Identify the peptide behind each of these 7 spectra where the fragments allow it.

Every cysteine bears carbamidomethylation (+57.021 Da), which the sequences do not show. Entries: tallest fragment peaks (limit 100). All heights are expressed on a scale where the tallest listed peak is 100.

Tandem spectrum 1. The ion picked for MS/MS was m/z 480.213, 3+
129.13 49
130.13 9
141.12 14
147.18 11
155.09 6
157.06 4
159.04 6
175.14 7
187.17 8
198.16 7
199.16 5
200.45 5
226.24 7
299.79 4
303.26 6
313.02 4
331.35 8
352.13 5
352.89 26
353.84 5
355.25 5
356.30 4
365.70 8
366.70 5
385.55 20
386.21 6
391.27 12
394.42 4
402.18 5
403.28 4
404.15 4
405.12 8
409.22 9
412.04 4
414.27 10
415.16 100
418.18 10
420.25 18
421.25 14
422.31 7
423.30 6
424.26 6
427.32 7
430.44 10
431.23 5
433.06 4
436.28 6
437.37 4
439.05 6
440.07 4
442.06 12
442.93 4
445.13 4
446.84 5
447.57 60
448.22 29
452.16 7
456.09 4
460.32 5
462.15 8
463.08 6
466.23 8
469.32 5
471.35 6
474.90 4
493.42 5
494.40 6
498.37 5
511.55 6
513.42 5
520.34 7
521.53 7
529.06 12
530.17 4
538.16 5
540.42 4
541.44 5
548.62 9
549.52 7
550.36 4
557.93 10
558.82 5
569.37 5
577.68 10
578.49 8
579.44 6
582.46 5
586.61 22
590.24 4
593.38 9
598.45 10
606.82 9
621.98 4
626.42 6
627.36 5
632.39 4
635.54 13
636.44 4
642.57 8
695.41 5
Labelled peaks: 415.16 -> y7++; 447.57 -> precursor-H3PO4+++; 129.13 -> y1-H2O+; 420.25 -> y4+; 635.54 -> y11-H3PO4++; 147.18 -> y1+; 430.44 -> y8-H3PO4++; 548.62 -> y5+; 187.17 -> b2+
Candidate sequences:
* ADS[+79.9663]KES[+79.9663]LKATTK (0.98)
Matched intensity: 30%
Protein's organism: Homo sapiens
Neutral mass: 1437.617 Da

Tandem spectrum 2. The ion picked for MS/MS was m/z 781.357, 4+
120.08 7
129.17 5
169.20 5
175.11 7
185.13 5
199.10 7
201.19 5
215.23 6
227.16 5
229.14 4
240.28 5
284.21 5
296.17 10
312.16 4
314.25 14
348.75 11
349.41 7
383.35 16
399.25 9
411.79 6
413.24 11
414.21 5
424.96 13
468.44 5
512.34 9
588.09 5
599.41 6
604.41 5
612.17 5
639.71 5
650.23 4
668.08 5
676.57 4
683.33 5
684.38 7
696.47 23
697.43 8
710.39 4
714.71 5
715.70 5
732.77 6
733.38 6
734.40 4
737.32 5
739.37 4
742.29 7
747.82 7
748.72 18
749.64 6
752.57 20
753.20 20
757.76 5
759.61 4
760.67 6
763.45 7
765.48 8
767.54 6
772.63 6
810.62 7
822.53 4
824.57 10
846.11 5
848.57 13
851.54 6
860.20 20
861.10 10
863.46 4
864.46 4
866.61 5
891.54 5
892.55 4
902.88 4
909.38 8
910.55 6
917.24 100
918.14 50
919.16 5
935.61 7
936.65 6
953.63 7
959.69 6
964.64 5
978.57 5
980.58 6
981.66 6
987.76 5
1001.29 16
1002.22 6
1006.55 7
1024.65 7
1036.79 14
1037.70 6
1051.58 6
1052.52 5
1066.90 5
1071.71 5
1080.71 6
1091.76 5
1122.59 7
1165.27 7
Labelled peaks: 917.24 -> b18++; 696.47 -> y6+; 860.20 -> b17++; 1001.29 -> b20++; 383.35 -> y7-H3PO4++; 1036.79 -> b21++; 348.75 -> y6++; 824.57 -> b16++; 512.34 -> y4+; 399.25 -> y3+; 697.43 -> y6+ 13C; 765.48 -> y7-H3PO4+; 1024.65 -> y10-H3PO4+; 1122.59 -> y10+; 175.11 -> y1+; 953.63 -> y9-H3PO4+; 599.41 -> y5+; 851.54 -> b8+; 980.58 -> b9+; 1051.58 -> y9+; 1052.52 -> y9+ 13C; 866.61 -> y8-H3PO4+; 312.16 -> y2+; 863.46 -> y7+
Candidate sequences:
* AT[+79.9663]VVVEATEPEPSGSIANPAASTS[+79.9663]PSLSHR (0.60)
* ATVVVEATEPEPSGS[+79.9663]IANPAASTS[+79.9663]PSLSHR (0.15)
* ATVVVEAT[+79.9663]EPEPSGSIANPAASTS[+79.9663]PSLSHR (0.15)
Same sequence; the site is what is uncertain.
Protein's organism: Homo sapiens
Neutral mass: 3121.399 Da

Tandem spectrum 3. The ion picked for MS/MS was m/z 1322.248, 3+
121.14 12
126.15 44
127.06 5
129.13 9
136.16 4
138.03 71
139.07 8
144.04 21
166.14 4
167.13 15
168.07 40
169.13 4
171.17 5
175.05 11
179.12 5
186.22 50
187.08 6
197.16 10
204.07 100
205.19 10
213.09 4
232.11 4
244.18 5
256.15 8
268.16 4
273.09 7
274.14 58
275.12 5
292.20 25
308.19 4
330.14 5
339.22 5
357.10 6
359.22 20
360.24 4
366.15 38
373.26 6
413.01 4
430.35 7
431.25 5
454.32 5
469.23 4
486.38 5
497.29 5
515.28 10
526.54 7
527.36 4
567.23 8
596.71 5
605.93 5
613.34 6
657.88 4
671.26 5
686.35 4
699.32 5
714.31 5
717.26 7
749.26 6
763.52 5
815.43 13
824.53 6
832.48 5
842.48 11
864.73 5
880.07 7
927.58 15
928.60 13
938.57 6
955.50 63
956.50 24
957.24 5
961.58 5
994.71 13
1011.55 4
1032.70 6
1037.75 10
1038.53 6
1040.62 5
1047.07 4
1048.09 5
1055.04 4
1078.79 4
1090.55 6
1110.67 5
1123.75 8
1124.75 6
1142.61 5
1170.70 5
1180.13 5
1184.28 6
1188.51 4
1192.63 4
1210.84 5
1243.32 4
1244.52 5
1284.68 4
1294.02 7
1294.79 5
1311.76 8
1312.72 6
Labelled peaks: nothing assigned
Candidate sequences: unassigned
Neutral mass: 3963.722 Da

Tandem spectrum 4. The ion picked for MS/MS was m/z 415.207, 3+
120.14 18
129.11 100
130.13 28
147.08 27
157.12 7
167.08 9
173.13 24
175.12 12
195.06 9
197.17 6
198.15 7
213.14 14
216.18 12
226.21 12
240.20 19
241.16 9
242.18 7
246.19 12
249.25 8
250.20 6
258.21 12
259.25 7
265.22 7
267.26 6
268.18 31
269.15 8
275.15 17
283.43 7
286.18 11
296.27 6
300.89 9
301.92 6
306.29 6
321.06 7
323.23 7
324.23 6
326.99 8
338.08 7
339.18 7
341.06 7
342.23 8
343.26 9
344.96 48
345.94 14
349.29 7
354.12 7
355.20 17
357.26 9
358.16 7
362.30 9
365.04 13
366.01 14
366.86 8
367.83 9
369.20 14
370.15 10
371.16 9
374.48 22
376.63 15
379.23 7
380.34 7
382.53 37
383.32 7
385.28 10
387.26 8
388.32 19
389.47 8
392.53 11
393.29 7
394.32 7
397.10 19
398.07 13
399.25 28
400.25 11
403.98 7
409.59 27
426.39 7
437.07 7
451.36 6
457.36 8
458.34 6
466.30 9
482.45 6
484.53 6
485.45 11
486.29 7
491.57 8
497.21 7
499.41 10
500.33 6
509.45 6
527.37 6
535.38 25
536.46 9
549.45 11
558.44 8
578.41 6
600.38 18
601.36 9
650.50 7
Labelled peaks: 129.11 -> y1-H2O+; 382.53 -> precursor-H3PO4+++; 268.18 -> y4++; 399.25 -> b4-H3PO4+; 147.08 -> y1+; 535.38 -> y4+; 374.48 -> y6++; 388.32 -> y3+; 120.14 -> Imm-F; 275.15 -> y2+; 355.20 -> b6++ or a3+; 216.18 -> b2+; 549.45 -> b9++; 485.45 -> b8++; 536.46 -> y4+ 13C; 650.50 -> y5+; 497.21 -> b4+; 306.29 -> b6-H3PO4++
Candidate sequences:
* SKS[+79.9663]NPDFLKK (0.55)
* S[+79.9663]KSNPDFLKK (0.45)
Same sequence; the site is what is uncertain.
Protein's organism: Homo sapiens
Neutral mass: 1242.599 Da

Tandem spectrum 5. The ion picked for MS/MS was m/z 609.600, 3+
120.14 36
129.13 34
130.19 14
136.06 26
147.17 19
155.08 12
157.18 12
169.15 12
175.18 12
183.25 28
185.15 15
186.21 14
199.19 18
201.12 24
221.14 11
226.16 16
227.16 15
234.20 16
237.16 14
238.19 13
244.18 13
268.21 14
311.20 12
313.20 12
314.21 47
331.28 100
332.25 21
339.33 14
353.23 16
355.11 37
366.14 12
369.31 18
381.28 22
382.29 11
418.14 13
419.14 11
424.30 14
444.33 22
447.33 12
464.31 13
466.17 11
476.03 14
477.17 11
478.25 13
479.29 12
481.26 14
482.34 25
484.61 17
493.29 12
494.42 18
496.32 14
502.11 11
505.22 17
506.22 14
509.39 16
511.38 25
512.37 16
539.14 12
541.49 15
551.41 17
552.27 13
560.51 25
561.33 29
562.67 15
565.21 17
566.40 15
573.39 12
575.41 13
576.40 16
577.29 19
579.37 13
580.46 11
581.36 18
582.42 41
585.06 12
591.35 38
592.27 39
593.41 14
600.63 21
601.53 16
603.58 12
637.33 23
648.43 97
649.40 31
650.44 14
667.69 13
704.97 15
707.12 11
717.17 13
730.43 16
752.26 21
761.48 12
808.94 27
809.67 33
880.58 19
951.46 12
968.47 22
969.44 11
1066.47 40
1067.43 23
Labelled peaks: 331.28 -> y3+; 648.43 -> y6+; 314.21 -> y3-NH3+; 1066.47 -> b9+; 591.35 -> y5+; 120.14 -> Imm-F; 129.13 -> y1-H2O+; 649.40 -> y6+ 13C; 1067.43 -> b9+ 13C; 637.33 -> b6-H3PO4+; 444.33 -> y4+; 147.17 -> y1+; 234.20 -> y2+; 541.49 -> b10-H3PO4++; 496.32 -> y9++; 237.16 -> b2+; 761.48 -> y7+; 313.20 -> y3-H2O+; 573.39 -> y5-H2O+
Candidate sequences:
* VHS[+79.9663]DSETDDIGFIPSK (0.80)
* VHSDS[+79.9663]ETDDIGFIPSK (0.15)
Same sequence; the site is what is uncertain.
Protein's organism: Homo sapiens
Neutral mass: 1825.778 Da

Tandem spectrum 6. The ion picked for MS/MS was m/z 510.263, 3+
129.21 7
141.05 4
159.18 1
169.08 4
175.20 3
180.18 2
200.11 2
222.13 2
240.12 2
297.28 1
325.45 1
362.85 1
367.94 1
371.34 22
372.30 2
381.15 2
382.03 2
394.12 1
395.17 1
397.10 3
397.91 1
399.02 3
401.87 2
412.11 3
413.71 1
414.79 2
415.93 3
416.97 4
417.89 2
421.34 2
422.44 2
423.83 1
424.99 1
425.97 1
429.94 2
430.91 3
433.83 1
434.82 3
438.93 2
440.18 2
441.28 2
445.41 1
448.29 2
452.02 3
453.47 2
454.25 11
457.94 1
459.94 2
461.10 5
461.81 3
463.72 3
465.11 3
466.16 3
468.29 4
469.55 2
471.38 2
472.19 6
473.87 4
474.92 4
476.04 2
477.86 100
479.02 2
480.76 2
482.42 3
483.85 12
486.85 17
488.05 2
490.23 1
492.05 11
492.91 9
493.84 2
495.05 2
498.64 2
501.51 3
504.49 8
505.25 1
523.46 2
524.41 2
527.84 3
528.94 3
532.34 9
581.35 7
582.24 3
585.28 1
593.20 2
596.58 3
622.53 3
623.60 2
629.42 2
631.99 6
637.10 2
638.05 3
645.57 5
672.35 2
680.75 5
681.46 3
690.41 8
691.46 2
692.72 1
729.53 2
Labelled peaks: 477.86 -> precursor-H3PO4+++; 371.34 -> y6++; 486.85 -> y12+++; 483.85 -> y8-H3PO4++; 492.05 -> b9++; 454.25 -> y11+++ or y12-H3PO4+++; 532.34 -> y9-H3PO4++; 504.49 -> precursor-H2O+++; 690.41 -> b7-H3PO4+; 169.08 -> b2+; 175.20 -> y1+; 691.46 -> b7-H3PO4+ 13C; 240.12 -> b3+
Candidate sequences:
* APAKPRS[+79.9663]PPRSER (0.85)
* APAKPRSPPRS[+79.9663]ER (0.10)
Same sequence; the site is what is uncertain.
Matched intensity: 49%
Protein's organism: Homo sapiens
Neutral mass: 1527.767 Da

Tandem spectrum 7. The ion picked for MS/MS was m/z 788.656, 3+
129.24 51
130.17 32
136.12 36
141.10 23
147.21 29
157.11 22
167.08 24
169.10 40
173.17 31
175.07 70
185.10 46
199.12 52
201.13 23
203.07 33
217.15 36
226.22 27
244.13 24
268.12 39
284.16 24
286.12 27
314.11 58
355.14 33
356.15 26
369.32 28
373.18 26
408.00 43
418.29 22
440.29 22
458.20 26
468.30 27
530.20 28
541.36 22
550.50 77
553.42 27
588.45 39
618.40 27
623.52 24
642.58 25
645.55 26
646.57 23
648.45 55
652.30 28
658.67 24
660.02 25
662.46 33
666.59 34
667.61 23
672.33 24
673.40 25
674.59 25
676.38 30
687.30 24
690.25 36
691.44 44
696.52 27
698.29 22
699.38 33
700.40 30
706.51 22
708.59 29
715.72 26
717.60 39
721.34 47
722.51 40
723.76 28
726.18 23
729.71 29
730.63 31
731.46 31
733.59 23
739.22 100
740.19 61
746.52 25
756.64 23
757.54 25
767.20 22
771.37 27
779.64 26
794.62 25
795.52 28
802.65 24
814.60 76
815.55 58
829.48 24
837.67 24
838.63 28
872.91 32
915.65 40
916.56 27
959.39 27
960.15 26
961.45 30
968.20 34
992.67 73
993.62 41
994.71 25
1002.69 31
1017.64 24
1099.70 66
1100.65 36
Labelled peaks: 550.50 -> y10++; 814.60 -> y7+; 1099.70 -> y10+; 408.00 -> y7++; 915.65 -> y8+; 717.60 -> y6+; 588.45 -> y5+; 1100.65 -> y10+ 13C; 872.91 -> y15++; 1002.69 -> y9+; 676.38 -> b13-H3PO4++; 916.56 -> y8+ 13C; 418.29 -> y3+
Candidate sequences:
* DSESSNDDT[+79.9663]SFPSTPEGIKDR (0.50)
* DSESSNDDTS[+79.9663]FPSTPEGIKDR (0.45)
Same sequence; the site is what is uncertain.
Protein's organism: Homo sapiens
Neutral mass: 2362.946 Da

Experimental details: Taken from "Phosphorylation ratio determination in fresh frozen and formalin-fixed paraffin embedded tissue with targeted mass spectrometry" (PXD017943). Sample organism: Homo sapiens. Tissue sections lysed in Rapigest (FFPE after xylene/ethanol deparaffinisation, 90°C), reduced, alkylated, trypsin digested, spiked with SIL peptides, C18 desalted and Fe-NTA enriched on AssayMAP Bravo; PRM on Orbitrap Fusion Lumos. The instrument in this experiment was Orbitrap Fusion Lumos. Expect fragment mass errors of up to 0.5 m/z.